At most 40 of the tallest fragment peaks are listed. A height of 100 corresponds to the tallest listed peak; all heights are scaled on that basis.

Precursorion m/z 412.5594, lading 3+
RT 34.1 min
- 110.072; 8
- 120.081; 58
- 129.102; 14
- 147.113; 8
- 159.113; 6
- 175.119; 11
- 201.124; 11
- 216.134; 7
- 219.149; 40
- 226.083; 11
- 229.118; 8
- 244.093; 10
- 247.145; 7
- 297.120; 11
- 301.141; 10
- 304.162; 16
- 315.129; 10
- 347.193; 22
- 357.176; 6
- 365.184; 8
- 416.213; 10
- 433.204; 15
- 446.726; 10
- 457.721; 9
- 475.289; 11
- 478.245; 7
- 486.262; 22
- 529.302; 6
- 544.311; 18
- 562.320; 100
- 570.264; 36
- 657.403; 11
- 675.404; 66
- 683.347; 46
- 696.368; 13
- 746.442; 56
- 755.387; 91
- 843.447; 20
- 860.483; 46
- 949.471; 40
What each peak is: y1 = 147.113, y3 = 347.193, y4 = 475.289, y5 = 562.320, y6 = 675.404, y7 = 746.442, y8 = 860.483, b2 = 247.145, y1-H2O = 129.102, y5-H2O = 544.311, y9-H2O++ = 486.262, a2 = 219.149, int(LS) = 201.124, int(SK) = 216.134, int(EN-H2O) = 226.083, int(VE) = 229.118, int(EN) = 244.093, int(ENA-H2O) = 297.120, int(ENA) = 315.129, int(SKAE) = 416.213, immonium F = 120.081
Top candidate: FVENALSKAEK
ID confidence: secure
Theoretical neutral mass: 1234.6558 Da; Matched intensity: 60%; Bonds covered: 8 of 10; Source protein: FAD-binding domain-containing protein (CHLRE_16g690431v5, A8JAG1); Taxon: Chlamydomonas reinhardtii; Neutral mass: 1234.656 Da

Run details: Sample organism: Chlamydomonas reinhardtii. Conditions of this sample: material: isolated lipid droplets; treatment: nitrogen starvation; genotype: wild type. Cleavage enzyme: trypsin. Instrument | Q Exactive HF.